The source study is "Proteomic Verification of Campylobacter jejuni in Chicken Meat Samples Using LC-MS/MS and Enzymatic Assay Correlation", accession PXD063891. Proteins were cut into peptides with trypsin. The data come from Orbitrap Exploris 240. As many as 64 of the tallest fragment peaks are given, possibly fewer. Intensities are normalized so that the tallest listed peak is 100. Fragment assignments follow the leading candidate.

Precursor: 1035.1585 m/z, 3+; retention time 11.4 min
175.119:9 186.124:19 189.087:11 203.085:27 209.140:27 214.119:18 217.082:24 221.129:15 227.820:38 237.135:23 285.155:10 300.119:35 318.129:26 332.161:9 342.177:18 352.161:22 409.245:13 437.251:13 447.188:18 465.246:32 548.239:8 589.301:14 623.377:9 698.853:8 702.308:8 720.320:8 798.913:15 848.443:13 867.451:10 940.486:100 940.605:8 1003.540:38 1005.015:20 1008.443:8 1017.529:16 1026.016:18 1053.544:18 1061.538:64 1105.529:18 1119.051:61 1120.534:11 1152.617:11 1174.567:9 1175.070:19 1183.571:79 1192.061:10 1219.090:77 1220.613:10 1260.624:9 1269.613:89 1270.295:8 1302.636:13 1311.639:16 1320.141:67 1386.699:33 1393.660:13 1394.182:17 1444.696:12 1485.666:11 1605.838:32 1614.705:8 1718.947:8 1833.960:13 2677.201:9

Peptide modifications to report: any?
No modification to report.

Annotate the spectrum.
y1+ 175.119, a2+ 189.087, b2+ 217.082, b3-H2O+ 300.119, b3+ 318.129, b4-H2O+ 447.188, b5-H2O+ 548.239, y11++ 698.853, b7-H2O+ 720.320, y13++ 798.913, y14++ 848.443, y16++ 940.486, y18++ 1061.538, y19++ 1119.051, y20-H2O++ 1174.567, y20-H2O++ isotope 1175.070, y20++ 1183.571, y21++ 1219.090, y22++ 1269.613, y23++ 1320.141, y24++ 1393.660

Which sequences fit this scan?
SETFTTAEDNQPSVSIQVFQGEREFTR (confident)